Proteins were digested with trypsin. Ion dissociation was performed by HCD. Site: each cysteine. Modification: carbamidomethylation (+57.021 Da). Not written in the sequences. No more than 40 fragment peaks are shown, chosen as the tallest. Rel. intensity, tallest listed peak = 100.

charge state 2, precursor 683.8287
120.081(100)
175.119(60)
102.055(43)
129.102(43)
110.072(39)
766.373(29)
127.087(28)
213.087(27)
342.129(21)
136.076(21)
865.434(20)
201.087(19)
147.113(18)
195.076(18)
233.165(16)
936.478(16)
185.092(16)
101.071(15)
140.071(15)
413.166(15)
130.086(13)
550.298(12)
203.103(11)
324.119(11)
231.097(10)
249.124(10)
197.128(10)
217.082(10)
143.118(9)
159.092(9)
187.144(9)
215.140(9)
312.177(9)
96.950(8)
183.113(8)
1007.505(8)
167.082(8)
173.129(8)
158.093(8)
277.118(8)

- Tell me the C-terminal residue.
  Arginine [R].

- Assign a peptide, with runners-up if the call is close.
  ETEAAVSEFLDR
P(correct): 99%

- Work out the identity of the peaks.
  - y1+, 175.12
- y4+, 550.30
- y6+, 766.37
- y7+, 865.43
- y8+, 936.48
- b2+, 231.10
- y1-NH3+, 158.09
- b2-H2O+, 213.09
- b3-H2O+, 342.13
- b4-H2O+, 413.17
- a1+, 102.06
- a2+, 203.10
- int(EA), 201.09
- int(SE), 217.08
- int(EF-CO), 249.12
- int(EF), 277.12
- imm F, 120.08

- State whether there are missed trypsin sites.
  Count: 0.

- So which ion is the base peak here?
  The ion imm F accounts for m/z 120.081: the immonium ion of phenylalanine.